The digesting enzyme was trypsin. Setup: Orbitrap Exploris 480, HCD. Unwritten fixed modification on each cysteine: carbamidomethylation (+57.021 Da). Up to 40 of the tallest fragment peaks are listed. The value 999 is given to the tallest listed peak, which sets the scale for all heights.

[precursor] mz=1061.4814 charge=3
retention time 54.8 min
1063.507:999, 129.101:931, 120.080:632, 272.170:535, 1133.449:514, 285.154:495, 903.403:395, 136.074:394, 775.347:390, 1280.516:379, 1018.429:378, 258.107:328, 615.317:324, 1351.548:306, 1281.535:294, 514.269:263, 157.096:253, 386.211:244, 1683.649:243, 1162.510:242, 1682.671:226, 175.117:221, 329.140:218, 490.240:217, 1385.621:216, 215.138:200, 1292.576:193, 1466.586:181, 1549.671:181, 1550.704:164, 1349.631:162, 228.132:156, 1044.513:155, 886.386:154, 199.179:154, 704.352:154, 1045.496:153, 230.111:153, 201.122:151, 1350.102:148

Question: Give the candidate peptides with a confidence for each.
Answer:
1. GVQEADFLANVDKLSEDAFDDQCTGANPR [99%]

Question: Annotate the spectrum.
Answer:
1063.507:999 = unknown, 129.101:931 = a2, 120.080:632 = imm F, 272.170:535 = y2, 1133.449:514 = y10, 285.154:495 = b3, 903.403:395 = y8, 136.074:394 = unknown, 775.347:390 = y7, 1280.516:379 = y11, 1018.429:378 = y9, 258.107:328 = int. QE, 615.317:324 = y6, 1351.548:306 = y12, 1281.535:294 = unknown, 514.269:263 = y5, 157.096:253 = b2, 386.211:244 = y3, 1683.649:243 = unknown, 1162.510:242 = unknown, 1682.671:226 = y15, 175.117:221 = y1, 329.140:218 = unknown, 490.240:217 = unknown, 1385.621:216 = unknown, 215.138:200 = unknown, 1292.576:193 = unknown, 1466.586:181 = y13, 1549.671:181 = unknown, 1550.704:164 = unknown, 1349.631:162 = unknown, 228.132:156 = int. VQ, 1044.513:155 = unknown, 886.386:154 = y8-NH3, 199.179:154 = unknown, 704.352:154 = unknown, 1045.496:153 = b10, 230.111:153 = int. TGA, 201.122:151 = int. LS, 1350.102:148 = unknown

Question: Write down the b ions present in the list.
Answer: b2, b3 and b10.

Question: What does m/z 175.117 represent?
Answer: mz=175.117; ion=y1; description=the last residue (R), charge 1+

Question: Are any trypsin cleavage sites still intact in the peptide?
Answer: Cleavage was missed after K13, for a total of 1.